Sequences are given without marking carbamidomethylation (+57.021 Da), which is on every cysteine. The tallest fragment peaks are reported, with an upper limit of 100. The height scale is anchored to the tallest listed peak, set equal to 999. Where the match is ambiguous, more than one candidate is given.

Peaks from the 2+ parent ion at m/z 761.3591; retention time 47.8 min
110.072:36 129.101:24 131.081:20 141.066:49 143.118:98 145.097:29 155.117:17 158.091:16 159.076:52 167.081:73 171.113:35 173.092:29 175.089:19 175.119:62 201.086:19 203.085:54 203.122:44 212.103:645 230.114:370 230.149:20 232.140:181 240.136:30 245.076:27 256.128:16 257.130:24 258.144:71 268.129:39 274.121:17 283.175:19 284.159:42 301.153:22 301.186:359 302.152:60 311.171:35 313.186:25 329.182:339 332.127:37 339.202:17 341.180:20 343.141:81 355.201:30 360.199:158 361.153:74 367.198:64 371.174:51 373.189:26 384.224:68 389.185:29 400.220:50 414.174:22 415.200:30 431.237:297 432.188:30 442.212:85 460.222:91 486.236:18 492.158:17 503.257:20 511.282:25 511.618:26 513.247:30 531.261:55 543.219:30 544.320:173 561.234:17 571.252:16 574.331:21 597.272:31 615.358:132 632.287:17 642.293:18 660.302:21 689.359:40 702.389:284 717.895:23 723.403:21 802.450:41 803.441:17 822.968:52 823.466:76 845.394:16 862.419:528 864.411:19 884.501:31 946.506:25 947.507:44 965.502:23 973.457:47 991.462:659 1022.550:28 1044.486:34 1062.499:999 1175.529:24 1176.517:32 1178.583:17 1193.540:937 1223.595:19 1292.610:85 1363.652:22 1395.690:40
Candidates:
* ASAVMAECSALAQGR, probability 0.99
PTMs: only the fixed ones
Mass error: -2.6 ppm
Explained intensity: 83%
Bonds covered: 13 of 14
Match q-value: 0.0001
Neutral mass: 1520.704 Da
Fragment ions: 1062.499 (y10); 1193.540 (y11); 991.462 (y9); 212.103 (b3-H2O); 862.419 (y8); 230.114 (b3); 301.186 (a4); 329.182 (b4); 431.237 (y4); 702.389 (y7); 232.140 (y2); 544.320 (y5); 360.199 (y3); 615.358 (y6); 143.118 (int AV-CO); 460.222 (b5); 1292.610 (y12); 442.212 (b5-H2O); 258.144 (int SAV); 384.224 (int ALAQ); 175.119 (y1); 302.152 (int AVM); 531.261 (b6); 203.085 (int MA); 159.076 (b2); 141.066 (b2-H2O); 973.457 (y9-H2O); 332.127 (int MAE); 171.113 (int AV); 311.171 (b4-H2O); 1044.486 (y10-H2O); 1176.517 (y11-NH3); 597.272 (y11++); 513.247 (b6-H2O); 432.188 (int CSAL); 240.136 (int SAV-H2O); 389.185 (int SAVM); 173.092 (int AE-CO); 373.189 (int AVMA); 313.186 (int LAQ); 1175.529 (y11-H2O); 1363.652 (y13); 660.302 (b7); 131.081 (a2); 201.086 (int AE); 175.089 (int MA-CO); 642.293 (b7-H2O); 492.158 (int MAEC); 845.394 (y8-NH3); 158.091 (y1-NH3)

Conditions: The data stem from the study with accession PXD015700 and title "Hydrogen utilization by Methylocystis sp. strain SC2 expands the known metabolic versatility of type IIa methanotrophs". Sample: Methylocystis hydrogenophila. The proteins underwent trypsin digestion. Spectra from Q Exactive.